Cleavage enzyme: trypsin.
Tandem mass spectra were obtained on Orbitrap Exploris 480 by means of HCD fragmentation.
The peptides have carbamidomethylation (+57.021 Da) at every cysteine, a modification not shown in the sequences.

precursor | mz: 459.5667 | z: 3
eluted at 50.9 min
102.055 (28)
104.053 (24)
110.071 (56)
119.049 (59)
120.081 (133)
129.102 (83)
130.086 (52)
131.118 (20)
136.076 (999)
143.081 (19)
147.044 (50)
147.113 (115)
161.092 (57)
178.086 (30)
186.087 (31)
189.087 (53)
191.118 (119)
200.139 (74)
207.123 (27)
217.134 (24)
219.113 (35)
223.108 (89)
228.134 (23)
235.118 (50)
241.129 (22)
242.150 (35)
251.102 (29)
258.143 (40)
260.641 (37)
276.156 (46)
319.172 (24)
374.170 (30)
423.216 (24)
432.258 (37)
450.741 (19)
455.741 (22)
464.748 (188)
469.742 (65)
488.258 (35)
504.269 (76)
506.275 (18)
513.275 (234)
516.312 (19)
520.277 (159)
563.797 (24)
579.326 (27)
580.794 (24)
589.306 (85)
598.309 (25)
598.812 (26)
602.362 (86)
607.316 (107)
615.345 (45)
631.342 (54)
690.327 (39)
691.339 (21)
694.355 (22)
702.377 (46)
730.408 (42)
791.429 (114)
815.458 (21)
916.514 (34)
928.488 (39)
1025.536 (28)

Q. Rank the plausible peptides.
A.
#1 YSTPHGTIPFEK (confidence 99%)

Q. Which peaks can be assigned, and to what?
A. 102.055 (Imm-E), 110.071 (Imm-H), 120.081 (Imm-F), 129.102 (y1-H2O), 130.086 (y1-NH3), 136.076 (Imm-Y), 147.113 (y1), 161.092 (internal ST-CO), 189.087 (internal ST), 207.123 (internal PH-CO), 223.108 (a2), 235.118 (internal PH), 251.102 (b2), 258.143 (y2-H2O), 260.641 (y4++), 276.156 (y2), 374.170 (internal PFE), 455.741 (y8-H2O++), 464.748 (y8++), 504.269 (y9-H2O++), 506.275 (internal PHGTI), 513.275 (y9++), 520.277 (y4), 563.797 (y10++), 598.309 (y11-H2O++), 598.812 (y11-H2O++ iso1), 607.316 (y11++), 615.345 (y5-H2O), 791.429 (y7), 928.488 (y8), 1025.536 (y9)
Likely co-fragmented peptide: AGGMGLISGR/2 at m/z 459.74, with 186.087 (b3), 319.172 (y3), 432.258 (y4), 602.362 (y6)